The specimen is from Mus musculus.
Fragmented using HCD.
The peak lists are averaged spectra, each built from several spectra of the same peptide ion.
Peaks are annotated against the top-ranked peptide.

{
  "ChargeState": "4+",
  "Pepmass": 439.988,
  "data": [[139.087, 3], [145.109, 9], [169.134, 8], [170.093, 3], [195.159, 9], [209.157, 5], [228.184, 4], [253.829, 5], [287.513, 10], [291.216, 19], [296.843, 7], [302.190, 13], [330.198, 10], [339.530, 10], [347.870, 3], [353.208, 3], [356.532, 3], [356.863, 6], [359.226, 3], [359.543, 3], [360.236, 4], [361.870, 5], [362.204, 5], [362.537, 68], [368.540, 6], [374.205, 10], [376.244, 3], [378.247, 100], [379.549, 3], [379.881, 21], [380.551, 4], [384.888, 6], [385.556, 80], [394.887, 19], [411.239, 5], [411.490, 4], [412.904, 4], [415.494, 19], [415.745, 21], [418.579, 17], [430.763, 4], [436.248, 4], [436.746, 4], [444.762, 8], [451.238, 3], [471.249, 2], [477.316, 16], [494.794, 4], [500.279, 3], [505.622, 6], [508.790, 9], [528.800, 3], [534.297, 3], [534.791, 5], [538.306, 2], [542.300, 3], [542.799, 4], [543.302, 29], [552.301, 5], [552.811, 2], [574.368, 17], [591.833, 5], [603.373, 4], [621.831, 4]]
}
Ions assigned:
y1 +K(+144.10): 291.216
y2 +S: 378.247
y3 +V: 477.316
y4 +P: 574.368
b1²⁺ +(+144.10)-K(+144.10): 209.157
b3 +AD: 603.373
b3²⁺: 302.190
b4³⁺ +R: 253.829
b5²⁺ +E: 444.762
b5³⁺: 296.843
b6²⁺ +Q: 508.790
b6³⁺: 339.530
y2-H2O: 360.236
y8-H3PO4²⁺: 528.800
y10-H3PO4²⁺: 621.831
b5-NH3²⁺: 436.248
b6-NH3²⁺: 500.279
b7-H3PO4²⁺: 543.302
b8-H3PO4²⁺: 591.833
parent-H3PO4⁴⁺: 415.494
cleaved tag: 145.109
parent-H3PO4⁴⁺ iso1: 415.745
b5-NH3²⁺ iso1: 436.746
Proposed peptide: (+144.10)-K(+144.10)ADREQS(+79.97)PVSK(+144.10)
How sure: 99%
Formula: C63[13C]9H126N20[15N]3O25P
Intensity explained: 46%
Species: Mus musculus
Residues whose order the peaks leave open: A2-D3